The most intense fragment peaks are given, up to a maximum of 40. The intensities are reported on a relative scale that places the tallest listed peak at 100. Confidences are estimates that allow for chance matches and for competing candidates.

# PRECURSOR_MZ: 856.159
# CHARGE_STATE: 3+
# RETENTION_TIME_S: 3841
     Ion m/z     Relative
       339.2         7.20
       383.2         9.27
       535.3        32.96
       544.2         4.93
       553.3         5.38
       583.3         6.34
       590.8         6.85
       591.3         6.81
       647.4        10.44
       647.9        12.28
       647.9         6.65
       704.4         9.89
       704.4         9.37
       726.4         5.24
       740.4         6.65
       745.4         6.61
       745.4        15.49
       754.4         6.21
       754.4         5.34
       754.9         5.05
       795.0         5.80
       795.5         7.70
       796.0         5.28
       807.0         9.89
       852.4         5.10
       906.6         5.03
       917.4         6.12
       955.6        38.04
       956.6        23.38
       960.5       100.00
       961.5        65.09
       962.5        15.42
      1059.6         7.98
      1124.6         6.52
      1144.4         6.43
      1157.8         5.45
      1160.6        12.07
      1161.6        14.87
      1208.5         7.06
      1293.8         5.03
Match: LLGVLSMAAVPAGLITVPFIENVNK, 0.90
Modifications: none; Elemental formula: C119H200N28O32S; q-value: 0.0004; Measured neutral mass: 2565.455 Da
Peaks accounted for:
960.5 y8
961.5 y8 M+1
955.6 b10
956.6 b10 M+1
745.4 b16-H2O++
1161.6 y23-H2O++
647.9 b14++
1160.6 y10
704.4 b15++
807.0 y15++
383.2 b4
1059.6 y9
590.8 b13++
583.3 b6
754.4 b16++
795.0 b17-H2O++
553.3 b12-H2O++
852.4 b18++
1293.8 b14

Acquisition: The sample material stems from Euglena gracilis. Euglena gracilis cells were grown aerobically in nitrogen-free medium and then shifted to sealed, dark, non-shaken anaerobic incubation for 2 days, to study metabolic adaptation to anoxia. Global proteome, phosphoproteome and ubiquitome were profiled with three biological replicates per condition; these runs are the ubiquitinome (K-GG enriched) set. The sample: strain: NIES-48; material: cells; treatment: aerobic; medium: nitrogen-free modified Cramer-Myers medium pH 3.5; extract: K-epsilon-GG ubiquitin remnant peptide enrichment; method: timsTOF HT, 60 min gradient, DDA. Digestion: trypsin. MS2 resolution: low (0.5 m/z tolerance).